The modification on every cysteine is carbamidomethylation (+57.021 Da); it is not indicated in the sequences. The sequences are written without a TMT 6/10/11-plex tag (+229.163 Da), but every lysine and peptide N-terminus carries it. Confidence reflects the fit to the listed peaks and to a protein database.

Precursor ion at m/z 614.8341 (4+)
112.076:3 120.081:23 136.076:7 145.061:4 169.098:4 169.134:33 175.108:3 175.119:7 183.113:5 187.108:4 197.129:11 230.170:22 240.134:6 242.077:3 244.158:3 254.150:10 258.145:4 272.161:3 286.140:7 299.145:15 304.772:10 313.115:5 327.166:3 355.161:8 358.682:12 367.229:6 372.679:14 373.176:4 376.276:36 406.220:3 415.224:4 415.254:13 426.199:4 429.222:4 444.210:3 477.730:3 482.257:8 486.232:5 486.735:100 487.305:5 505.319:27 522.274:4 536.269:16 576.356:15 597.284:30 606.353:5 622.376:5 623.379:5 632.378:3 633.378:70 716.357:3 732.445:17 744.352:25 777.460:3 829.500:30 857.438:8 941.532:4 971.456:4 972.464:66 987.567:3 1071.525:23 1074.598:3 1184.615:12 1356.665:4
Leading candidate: HDDFLDVLN[+0.9840]GLSAPVGAEK
Assignment confidence: 0.90
Modifications: deamidation on N9; Precursor error: +2.9 ppm; Cleavages seen: 16 of 18; Protein match: Myohemerythrin (A0A411F675); Neutral mass: 2455.307 Da; Residues whose order the peaks leave open: N9-G10, S12-A13
Annotation: 120.081: immonium F; 169.098: internal-AP; 169.134: internal-PV-CO; 197.129: internal-PV; 230.170: tag ion; 240.134: internal-GLS-H2O; 244.158: y2-H2O++; 254.150: internal-PVG; 258.145: internal-GLS; 272.161: internal-LSA; 286.140: internal-LN[+0.9840]G; 299.145: b3++; 367.229: b1; 372.679: b4++; 376.276: y1; 415.254: y6++; 429.222: b5++; 477.730: b6-H2O++; 482.257: b2; 486.735: b6++; 487.305: y2-H2O; 505.319: y2; 536.269: b7++; 576.356: y3; 597.284: b3; 633.378: y4; 716.357: a4; 732.445: y5; 744.352: b4; 829.500: y6; 857.438: b5; 972.464: b6; 987.567: y8; 1071.525: b7; 1184.615: b8; 1356.665: b10

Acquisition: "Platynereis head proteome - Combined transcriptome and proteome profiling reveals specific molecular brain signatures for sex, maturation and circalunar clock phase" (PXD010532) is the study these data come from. The sample analysed here came from Platynereis dumerilii. The sample: material: head; time: immature; mixed in run: new moon and free-running full moon, immature heads. The digest was prepared with trypsin. Fragment spectra were generated by HCD and measured on Q Exactive.